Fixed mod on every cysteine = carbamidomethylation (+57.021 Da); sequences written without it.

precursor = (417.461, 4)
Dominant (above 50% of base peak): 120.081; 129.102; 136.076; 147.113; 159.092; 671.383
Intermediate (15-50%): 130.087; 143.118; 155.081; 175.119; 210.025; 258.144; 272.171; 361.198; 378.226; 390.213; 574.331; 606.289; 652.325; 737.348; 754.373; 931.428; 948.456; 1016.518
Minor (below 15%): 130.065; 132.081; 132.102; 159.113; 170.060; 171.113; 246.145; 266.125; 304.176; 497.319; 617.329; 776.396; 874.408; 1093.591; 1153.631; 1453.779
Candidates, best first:
  RFGQGAHHGLSEGWK (99%)
PTMs: none; Calculated monoisotopic mass: 1665.8124 Da; Explained intensity: 57%; Backbone bonds with an ion: 8 of 14; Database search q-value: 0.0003; Protein match: Suprabasin (SBSN, Q6UWP8); Residues: 205-219; Protein's organism: Homo sapiens; Measured neutral mass: 1665.815 Da; Termini: one end was not made by the enzyme; Residues whose order the peaks leave open: R1-F2, Q4-H7, S11-E12, G13-W14
Assigned peaks:
120.081: imm. F
129.102: y1-H2O
130.087: y1-NH3
143.118: internal GL-CO
147.113: y1
159.092: imm. W
171.113: internal GL
258.144: internal GLS
266.125: internal GAH
304.176: b2
361.198: b3
390.213: y3
606.289: y5
737.348: b7-NH3
754.373: b7
776.396: y7
874.408: b8-NH3
931.428: b9-NH3
948.456: b9

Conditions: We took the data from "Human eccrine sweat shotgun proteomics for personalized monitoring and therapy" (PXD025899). The specimen is from Homo sapiens. Experimental condition: material: eccrine sweat; clinical group: healthy. Peptides were produced with trypsin as the protease. Instrument used: Q Exactive Plus. Processing: isotope clusters collapsed and converted to charge 1; other peaks left as measured.